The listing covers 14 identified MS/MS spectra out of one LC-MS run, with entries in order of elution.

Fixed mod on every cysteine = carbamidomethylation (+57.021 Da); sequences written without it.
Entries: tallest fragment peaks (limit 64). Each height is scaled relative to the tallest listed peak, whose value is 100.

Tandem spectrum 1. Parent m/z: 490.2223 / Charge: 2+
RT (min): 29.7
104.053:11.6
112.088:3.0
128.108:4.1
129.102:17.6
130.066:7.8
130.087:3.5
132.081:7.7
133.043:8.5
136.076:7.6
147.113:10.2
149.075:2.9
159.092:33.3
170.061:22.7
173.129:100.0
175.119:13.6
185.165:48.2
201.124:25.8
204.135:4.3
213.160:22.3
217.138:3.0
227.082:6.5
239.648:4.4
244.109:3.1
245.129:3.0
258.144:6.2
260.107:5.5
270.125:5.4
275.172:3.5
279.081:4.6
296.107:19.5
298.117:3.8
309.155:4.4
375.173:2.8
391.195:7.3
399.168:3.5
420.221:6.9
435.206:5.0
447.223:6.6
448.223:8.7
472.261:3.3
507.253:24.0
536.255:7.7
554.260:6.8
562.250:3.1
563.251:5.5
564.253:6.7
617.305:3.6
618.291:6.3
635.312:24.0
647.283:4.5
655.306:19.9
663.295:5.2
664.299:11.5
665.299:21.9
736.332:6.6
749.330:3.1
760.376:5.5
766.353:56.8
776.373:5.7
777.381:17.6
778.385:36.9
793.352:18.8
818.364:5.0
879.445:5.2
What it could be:
- WGAETCQK - fairly confident
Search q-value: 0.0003
Protein: Homogentisate 1,2-dioxygenase (101747176, A0A8R2AMS2)
Organism: Bombyx mori
Precursor neutral mass: 978.430 Da
Order taken from the database: none
Ions assigned: 147.113 y1 | 275.172 y2 | 435.206 y3 | 536.255 y4 | 665.299 y5 | 736.332 y6 | 793.352 y7 | 244.109 b2 | 129.102 y1-H2O | 130.087 y1-NH3 | 258.144 y2-NH3 | 647.283 y5-H2O | 133.043 imm C(cam) | 159.092 imm W

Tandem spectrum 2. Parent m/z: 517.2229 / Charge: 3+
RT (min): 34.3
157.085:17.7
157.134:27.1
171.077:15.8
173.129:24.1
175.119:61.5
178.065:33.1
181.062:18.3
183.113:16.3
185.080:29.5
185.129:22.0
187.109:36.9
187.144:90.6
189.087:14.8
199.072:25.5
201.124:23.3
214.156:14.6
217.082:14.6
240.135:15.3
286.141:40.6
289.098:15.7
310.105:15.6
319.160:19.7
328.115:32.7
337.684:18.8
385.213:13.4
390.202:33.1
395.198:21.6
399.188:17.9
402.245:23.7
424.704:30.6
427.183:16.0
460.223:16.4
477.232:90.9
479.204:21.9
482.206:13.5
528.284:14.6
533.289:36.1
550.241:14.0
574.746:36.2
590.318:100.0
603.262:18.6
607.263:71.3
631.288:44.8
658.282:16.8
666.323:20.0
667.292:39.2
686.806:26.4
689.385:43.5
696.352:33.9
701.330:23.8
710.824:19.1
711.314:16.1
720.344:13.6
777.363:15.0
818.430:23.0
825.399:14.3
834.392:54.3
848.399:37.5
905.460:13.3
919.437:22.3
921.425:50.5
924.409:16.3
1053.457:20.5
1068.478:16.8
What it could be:
- CQLDEDDEVRDR - fairly confident
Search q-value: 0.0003
Protein: Coatomer subunit gamma (copg1, Q9NKX3)
Organism: Bombyx mori
Precursor neutral mass: 1548.647 Da
Order taken from the database: C1-Q2, D4-D6, E8-D11
Ions assigned: 175.119 y1 | 337.684 y5++ | 395.198 y6++ | 574.746 y9++ | 631.288 y10++ | 289.098 b2 | 686.806 y11-NH3++

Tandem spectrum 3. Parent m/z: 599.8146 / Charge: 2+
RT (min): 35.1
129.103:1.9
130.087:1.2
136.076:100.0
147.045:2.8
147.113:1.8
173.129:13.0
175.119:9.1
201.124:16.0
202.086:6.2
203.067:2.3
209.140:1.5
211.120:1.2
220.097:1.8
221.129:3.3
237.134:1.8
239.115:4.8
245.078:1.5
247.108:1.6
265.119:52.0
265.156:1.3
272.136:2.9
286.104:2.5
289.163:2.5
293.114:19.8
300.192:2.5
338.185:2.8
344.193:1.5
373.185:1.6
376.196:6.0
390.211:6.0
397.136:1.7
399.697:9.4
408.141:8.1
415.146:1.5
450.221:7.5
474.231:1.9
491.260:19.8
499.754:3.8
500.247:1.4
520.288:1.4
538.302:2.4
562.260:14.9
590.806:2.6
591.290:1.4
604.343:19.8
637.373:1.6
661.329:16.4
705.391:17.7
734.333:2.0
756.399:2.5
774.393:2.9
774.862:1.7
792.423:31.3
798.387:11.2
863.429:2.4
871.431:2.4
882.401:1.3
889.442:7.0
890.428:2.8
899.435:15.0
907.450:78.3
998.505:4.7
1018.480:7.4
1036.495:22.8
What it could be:
- SLVTHVADNSR - confident
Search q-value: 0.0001
Protein: Uncharacterized protein (101743598, A0A8R2AMU2)
Organism: Bombyx mori
Precursor neutral mass: 1197.615 Da
Order taken from the database: S1-L2, A7-D8, N9-S10
Ions assigned: 175.119 y1 | 376.196 y3 | 562.260 y5 | 661.329 y6 | 798.387 y7 | 399.697 y7++ | 899.435 y8 | 450.221 y8++ | 998.505 y9 | 499.754 y9++ | 201.124 b2 | 300.192 b3 | 538.302 b5 | 637.373 b6 | 882.401 y8-NH3 | 520.288 b5-H2O | 173.129 a2 | 590.806 p-H2O++ | 338.185 internal VTH
Probable second peptide in the scan: YEDSTLTTNR (2+, m/z 600.28): 289.163 y2 | 293.114 b2 | 390.211 y3 | 408.141 b3 | 491.260 y4 | 604.343 y5 | 705.391 y6 | 792.423 y7 | 907.450 y8 | 1036.495 y9

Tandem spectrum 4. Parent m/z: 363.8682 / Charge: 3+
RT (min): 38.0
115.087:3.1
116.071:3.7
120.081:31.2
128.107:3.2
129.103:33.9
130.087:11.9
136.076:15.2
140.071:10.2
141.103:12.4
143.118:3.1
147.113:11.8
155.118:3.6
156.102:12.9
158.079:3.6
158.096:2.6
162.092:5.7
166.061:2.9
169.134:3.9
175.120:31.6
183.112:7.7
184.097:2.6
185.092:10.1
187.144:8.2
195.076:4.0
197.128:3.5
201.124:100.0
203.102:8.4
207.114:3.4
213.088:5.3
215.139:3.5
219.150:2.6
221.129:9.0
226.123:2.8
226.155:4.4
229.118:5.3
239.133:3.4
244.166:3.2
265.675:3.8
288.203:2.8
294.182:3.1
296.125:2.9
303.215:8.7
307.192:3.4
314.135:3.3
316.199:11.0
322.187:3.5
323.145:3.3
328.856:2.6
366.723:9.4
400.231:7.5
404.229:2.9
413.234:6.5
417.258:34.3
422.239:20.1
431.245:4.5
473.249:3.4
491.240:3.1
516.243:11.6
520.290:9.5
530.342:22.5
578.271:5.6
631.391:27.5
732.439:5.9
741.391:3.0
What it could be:
- DIETTINKR - confident
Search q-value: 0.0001
Precursor neutral mass: 1088.583 Da
Order taken from the database: D1-I2
Ions assigned: 175.120 y1 | 303.215 y2 | 417.258 y3 | 530.342 y4 | 265.675 y4++ | 631.391 y5 | 316.199 y5++ | 732.439 y6 | 366.723 y6++ | 431.245 y7++ | 229.118 b2 | 400.231 y3-NH3 | 307.192 y5-H2O++ | 422.239 y7-H2O++ | 201.124 a2 | 185.092 internal TT-H2O | 187.144 internal TI-CO | 197.128 internal TI-H2O | 203.102 internal TT | 215.139 internal TI

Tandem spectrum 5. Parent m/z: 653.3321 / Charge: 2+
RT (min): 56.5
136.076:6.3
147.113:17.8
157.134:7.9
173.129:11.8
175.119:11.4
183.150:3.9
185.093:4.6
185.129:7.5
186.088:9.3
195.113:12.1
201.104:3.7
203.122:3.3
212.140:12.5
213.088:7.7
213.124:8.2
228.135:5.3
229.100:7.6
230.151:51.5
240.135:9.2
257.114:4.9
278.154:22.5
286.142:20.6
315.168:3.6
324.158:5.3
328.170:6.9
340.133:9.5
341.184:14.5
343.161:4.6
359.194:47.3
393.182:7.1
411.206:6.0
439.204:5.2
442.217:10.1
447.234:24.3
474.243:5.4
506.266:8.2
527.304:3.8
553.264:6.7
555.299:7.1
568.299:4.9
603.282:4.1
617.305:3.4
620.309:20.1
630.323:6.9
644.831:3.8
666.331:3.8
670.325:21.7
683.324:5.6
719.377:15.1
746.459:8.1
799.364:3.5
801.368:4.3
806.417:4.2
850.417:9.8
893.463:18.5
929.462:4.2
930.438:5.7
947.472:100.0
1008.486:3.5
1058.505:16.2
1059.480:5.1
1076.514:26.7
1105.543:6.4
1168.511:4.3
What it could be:
- SLPDPLDQHQR - fairly confident
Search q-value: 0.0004
Protein: Sinuous (101743364, A0A8R2QY57)
Organism: Bombyx mori
Precursor neutral mass: 1304.650 Da
Order taken from the database: S1-L2, P5-L6, Q8-Q10
Ions assigned: 175.119 y1 | 568.299 y4 | 683.324 y5 | 893.463 y7 | 447.234 y7++ | 1008.486 y8 | 1105.543 y9 | 173.129 a2

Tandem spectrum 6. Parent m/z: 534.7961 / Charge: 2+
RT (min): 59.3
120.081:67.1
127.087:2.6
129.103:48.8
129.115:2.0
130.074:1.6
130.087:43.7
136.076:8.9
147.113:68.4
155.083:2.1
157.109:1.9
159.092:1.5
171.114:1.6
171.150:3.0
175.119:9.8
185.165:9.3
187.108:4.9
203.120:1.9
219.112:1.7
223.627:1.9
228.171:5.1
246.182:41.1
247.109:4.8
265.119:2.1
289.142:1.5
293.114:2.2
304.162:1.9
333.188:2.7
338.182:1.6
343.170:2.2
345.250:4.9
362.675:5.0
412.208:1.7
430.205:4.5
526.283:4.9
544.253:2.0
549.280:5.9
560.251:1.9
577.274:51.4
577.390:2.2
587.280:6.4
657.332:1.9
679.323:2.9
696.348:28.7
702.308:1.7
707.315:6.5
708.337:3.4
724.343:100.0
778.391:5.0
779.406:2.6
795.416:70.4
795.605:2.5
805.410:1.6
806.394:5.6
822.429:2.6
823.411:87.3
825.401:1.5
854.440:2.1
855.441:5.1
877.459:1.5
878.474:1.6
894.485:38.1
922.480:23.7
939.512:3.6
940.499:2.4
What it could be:
- RGESFFVVK - confident
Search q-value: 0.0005
Precursor neutral mass: 1067.578 Da
Order taken from the database: R1-E3
Ions assigned: 147.113 y1 | 246.182 y2 | 345.250 y3 | 343.170 b3 | 430.205 b4 | 577.274 b5 | 289.142 b5++ | 724.343 b6 | 362.675 b6++ | 823.411 b7 | 412.208 b7++ | 922.480 b8 | 129.103 y1-H2O | 130.087 y1-NH3 | 228.171 y2-H2O | 560.251 b5-NH3 | 707.315 b6-NH3 | 129.115 a1 | 549.280 a5 | 696.348 a6 | 795.416 a7 | 894.485 a8 | 526.283 p-NH3++ | 120.081 imm F

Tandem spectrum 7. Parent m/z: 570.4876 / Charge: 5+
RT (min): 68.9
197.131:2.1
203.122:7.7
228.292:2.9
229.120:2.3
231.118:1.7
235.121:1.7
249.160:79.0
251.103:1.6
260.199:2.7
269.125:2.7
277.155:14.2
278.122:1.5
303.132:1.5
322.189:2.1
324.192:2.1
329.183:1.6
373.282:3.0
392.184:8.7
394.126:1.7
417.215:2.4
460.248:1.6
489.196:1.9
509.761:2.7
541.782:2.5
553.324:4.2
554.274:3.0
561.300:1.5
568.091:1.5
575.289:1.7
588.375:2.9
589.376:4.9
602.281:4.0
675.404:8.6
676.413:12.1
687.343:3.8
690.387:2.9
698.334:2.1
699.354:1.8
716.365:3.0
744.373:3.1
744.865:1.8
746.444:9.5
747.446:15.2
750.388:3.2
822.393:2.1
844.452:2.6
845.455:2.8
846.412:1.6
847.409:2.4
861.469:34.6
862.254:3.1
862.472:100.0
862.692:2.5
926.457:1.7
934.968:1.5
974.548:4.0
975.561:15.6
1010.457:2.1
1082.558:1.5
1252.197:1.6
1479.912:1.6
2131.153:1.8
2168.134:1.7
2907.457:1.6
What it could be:
- VMPVPHYGVPGNINYQYTQHHQIR - fairly confident
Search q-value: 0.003
Precursor neutral mass: 2847.402 Da
Order taken from the database: V1-M2, P3-V9, P10-I13, Y15-Q16, T18-Q19, H21-R24
Ions assigned: 553.324 y4 | 690.387 y5 | 460.248 y7++ | 1082.558 y8 | 541.782 y8++ | 687.343 y10++ | 744.373 y11++ | 934.968 y15++ | 231.118 b2 | 926.457 y15-NH3++ | 203.122 a2

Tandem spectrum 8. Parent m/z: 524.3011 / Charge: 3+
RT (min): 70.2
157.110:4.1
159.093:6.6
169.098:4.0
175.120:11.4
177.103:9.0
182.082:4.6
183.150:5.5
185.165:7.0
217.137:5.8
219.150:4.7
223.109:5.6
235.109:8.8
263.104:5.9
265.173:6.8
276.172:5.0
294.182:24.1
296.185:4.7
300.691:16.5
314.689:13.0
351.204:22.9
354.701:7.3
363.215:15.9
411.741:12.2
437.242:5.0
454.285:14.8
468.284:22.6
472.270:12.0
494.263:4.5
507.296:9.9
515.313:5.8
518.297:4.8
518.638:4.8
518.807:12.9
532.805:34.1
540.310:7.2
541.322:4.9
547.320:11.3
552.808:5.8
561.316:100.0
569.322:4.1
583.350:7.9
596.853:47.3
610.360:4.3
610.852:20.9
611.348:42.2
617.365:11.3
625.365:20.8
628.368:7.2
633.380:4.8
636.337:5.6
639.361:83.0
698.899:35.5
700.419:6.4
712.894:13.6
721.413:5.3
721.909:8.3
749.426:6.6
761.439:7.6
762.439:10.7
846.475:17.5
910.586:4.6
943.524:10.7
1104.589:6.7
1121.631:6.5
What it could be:
- RRPFAPPLEGVGFK - confident
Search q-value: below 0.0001
Precursor neutral mass: 1569.881 Da
Order taken from the database: P3-A5
Ions assigned: 294.182 y2 | 351.204 y3 | 507.296 y5 | 636.337 y6 | 749.426 y7 | 846.475 y8 | 943.524 y9 | 472.270 y9++ | 157.110 b2++ | 628.368 b5 | 314.689 b5++ | 363.215 b6++ | 411.741 b7++ | 468.284 b8++ | 532.805 b9++ | 1121.631 b10 | 561.316 b10++ | 610.852 b11++ | 639.361 b12++ | 712.894 b13++ | 276.172 y2-H2O | 698.899 y13-H2O++ | 296.185 b2-NH3 | 540.310 b4-NH3 | 610.360 b5-H2O | 611.348 b5-NH3 | 354.701 b6-NH3++ | 1104.589 b10-NH3 | 552.808 b10-NH3++ | 518.297 p-H2O+++ | 169.098 internal AP | 437.242 internal PPLE | 494.263 internal PPLEG

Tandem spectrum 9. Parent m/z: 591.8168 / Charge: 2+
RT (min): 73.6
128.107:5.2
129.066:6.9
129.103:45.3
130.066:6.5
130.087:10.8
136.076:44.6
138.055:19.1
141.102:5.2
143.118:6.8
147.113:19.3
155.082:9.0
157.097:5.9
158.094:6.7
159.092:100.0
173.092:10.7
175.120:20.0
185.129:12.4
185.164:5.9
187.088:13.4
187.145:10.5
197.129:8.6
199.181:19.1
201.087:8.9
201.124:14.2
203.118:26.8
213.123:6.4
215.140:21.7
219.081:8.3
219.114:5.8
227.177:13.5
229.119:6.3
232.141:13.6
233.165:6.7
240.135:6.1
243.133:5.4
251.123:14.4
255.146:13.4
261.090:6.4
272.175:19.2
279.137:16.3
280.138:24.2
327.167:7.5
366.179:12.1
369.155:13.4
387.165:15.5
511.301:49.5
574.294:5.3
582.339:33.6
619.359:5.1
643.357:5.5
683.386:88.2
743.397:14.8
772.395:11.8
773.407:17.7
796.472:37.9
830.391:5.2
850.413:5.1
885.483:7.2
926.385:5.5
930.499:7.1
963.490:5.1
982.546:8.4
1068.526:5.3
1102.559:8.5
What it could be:
- EAWLTAPAAPR - confident
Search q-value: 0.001
Protein: Ribosomal protein S6 kinase (100529213, A0A8R2GCS7)
Organism: Bombyx mori
Precursor neutral mass: 1181.619 Da
Order taken from the database: E1-A2, P7-A9
Ions assigned: 175.120 y1 | 272.175 y2 | 511.301 y5 | 582.339 y6 | 683.386 y7 | 796.472 y8 | 982.546 y9 | 201.087 b2 | 387.165 b3 | 158.094 y1-NH3 | 255.146 y2-NH3 | 369.155 b3-H2O | 173.092 a2 | 187.145 internal LT-CO | 197.129 internal LT-H2O | 215.140 internal LT | 240.135 internal APA | 159.092 imm W

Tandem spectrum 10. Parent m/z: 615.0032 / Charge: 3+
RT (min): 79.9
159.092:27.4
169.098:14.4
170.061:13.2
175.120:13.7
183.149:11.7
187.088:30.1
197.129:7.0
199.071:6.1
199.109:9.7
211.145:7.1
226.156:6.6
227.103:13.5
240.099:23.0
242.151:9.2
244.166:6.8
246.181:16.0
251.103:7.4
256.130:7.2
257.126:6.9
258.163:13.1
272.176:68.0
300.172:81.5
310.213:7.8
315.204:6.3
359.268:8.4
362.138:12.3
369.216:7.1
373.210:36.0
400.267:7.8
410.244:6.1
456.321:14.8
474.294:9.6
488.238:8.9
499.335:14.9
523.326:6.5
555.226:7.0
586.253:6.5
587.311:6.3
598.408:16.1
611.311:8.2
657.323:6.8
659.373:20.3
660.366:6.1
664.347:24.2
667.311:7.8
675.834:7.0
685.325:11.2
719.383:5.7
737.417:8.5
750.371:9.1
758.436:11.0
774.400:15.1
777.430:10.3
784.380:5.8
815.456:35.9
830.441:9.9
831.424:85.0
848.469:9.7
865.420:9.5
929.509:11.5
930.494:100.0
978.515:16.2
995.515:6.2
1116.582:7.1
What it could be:
- APIQLVDQYGCVVRPK - fairly confident
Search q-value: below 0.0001
Protein: ZP domain-containing protein (A0A8R2GBG8)
Organism: Bombyx mori
Precursor neutral mass: 1841.988 Da
Order taken from the database: A1-P2, I3-Q4, P15-K16
Ions assigned: 244.166 y2 | 400.267 y3 | 499.335 y4 | 598.408 y5 | 758.436 y6 | 815.456 y7 | 978.515 y8 | 611.311 y10++ | 169.098 b2 | 410.244 b4 | 523.326 b5 | 737.417 b7 | 226.156 y2-H2O

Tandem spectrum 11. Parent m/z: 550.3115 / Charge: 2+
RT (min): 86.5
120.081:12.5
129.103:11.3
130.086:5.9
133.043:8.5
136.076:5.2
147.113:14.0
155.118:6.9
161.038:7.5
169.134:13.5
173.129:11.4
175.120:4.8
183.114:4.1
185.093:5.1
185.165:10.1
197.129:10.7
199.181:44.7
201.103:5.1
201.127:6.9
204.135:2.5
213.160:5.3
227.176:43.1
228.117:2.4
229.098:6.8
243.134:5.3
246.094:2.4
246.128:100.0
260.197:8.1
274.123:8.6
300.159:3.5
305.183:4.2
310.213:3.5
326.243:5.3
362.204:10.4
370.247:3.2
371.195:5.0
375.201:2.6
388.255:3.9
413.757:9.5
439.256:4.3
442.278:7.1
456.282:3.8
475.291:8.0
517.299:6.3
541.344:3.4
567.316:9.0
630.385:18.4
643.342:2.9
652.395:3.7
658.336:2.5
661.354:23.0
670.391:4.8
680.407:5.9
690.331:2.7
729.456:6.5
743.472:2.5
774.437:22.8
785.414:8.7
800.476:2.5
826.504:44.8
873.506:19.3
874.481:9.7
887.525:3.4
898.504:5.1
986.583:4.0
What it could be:
- CIPVLEQLK - confident
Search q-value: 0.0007
Protein: Heat shock protein 60 (101741707, A0A8R2AFV9)
Organism: Bombyx mori
Precursor neutral mass: 1098.608 Da
Order taken from the database: C1-I2
Ions assigned: 147.113 y1 | 260.197 y2 | 388.255 y3 | 517.299 y4 | 630.385 y5 | 729.456 y6 | 826.504 y7 | 413.757 y7++ | 274.123 b2 | 129.103 y1-H2O | 130.086 y1-NH3 | 370.247 y3-H2O | 133.043 a1 | 246.128 a2 | 310.213 internal IPV | 371.195 internal LEQ | 439.256 internal PVLE | 567.316 internal PVLEQ

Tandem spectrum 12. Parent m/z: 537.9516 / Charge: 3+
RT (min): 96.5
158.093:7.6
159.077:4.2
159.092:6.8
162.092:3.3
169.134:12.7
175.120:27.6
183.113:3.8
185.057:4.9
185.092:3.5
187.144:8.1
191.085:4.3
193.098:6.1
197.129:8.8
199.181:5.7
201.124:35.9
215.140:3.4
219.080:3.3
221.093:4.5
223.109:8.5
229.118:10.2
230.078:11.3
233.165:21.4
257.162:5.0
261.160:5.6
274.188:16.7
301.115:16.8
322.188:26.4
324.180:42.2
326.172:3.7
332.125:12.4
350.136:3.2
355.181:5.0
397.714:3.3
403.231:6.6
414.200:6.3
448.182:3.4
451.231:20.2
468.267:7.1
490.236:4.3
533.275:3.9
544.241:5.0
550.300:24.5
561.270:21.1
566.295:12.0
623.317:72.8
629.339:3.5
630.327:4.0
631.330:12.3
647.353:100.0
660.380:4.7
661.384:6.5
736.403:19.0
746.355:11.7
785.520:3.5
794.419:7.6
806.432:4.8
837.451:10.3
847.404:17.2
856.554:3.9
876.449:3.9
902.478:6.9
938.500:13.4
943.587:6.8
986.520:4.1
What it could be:
- FIDNAITTIGYEVR - confident
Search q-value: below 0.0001
Protein: Aminopeptidase (101736750, I3VR76)
Organism: Bombyx mori
Precursor neutral mass: 1610.833 Da
Order taken from the database: F1-I2, D3-N4
Ions assigned: 175.120 y1 | 274.188 y2 | 403.231 y3 | 566.295 y4 | 623.317 y5 | 736.403 y6 | 837.451 y7 | 938.500 y8 | 261.160 b2 | 490.236 b4 | 561.270 b5 | 876.449 b8 | 158.093 y1-NH3 | 257.162 y2-NH3 | 544.241 b5-NH3 | 233.165 a2 | 533.275 a5 | 301.115 internal DNA | 332.125 internal GYE-H2O | 350.136 internal GYE | 414.200 internal IDNA

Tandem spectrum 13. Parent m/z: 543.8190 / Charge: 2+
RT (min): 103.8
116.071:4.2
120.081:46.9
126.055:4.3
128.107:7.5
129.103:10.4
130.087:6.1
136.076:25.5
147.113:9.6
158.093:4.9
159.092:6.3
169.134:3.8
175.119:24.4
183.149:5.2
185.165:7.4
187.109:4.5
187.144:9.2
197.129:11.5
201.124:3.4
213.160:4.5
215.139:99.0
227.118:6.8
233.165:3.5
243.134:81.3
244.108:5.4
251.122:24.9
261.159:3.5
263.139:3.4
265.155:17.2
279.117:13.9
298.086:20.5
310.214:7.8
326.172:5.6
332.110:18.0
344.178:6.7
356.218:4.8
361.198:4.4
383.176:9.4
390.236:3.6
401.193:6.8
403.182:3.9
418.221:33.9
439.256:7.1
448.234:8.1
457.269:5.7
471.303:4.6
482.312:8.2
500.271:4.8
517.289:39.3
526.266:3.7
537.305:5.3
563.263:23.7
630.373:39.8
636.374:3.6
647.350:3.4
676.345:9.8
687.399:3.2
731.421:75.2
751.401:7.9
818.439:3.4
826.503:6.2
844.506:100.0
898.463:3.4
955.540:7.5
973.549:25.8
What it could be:
- LELTLVGWR - confident
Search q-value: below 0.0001
Protein: tRNA (cytosine(34)-C(5))-methyltransferase (101745118, A0A8R2AQX7)
Organism: Bombyx mori
Precursor neutral mass: 1085.623 Da
Order taken from the database: none
Ions assigned: 175.119 y1 | 361.198 y2 | 418.221 y3 | 517.289 y4 | 630.373 y5 | 731.421 y6 | 844.506 y7 | 973.549 y8 | 243.134 b2 | 356.218 b3 | 457.269 b4 | 158.093 y1-NH3 | 401.193 y3-NH3 | 826.503 y7-H2O | 955.540 y8-H2O | 439.256 b4-H2O | 215.139 a2 | 185.165 internal LV-CO | 213.160 internal LV | 244.108 internal GW | 159.092 imm W

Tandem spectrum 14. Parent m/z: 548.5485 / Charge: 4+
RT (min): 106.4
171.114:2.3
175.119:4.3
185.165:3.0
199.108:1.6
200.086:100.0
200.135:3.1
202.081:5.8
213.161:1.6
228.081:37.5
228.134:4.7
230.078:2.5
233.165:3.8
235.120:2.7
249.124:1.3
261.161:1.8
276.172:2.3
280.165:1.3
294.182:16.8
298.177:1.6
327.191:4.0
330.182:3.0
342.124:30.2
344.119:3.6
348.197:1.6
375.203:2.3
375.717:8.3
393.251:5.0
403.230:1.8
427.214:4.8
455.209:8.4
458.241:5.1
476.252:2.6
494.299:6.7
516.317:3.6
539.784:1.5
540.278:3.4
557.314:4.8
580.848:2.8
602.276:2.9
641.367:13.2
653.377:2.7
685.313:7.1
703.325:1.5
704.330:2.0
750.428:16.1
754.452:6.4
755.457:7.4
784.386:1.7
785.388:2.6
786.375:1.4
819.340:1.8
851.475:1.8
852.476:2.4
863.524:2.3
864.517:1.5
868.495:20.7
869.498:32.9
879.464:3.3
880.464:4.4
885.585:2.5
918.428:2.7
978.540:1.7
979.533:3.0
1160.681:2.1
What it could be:
- LGQDFSHFVPTVLPHIIDR - fairly confident
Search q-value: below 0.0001
Precursor neutral mass: 2190.165 Da
Order taken from the database: L1-G2, Q3-V9, P10-L13, I17-D18
Ions assigned: 175.119 y1 | 403.230 y3 | 516.317 y4 | 653.377 y5 | 327.191 y5++ | 750.428 y6 | 375.717 y6++ | 1160.681 y10 | 580.848 y10++ | 171.114 b2

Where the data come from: Source species: Bombyx mori. Digest: trypsin. Acquisition details: instrument Orbitrap Exploris 480, fragmentation HCD.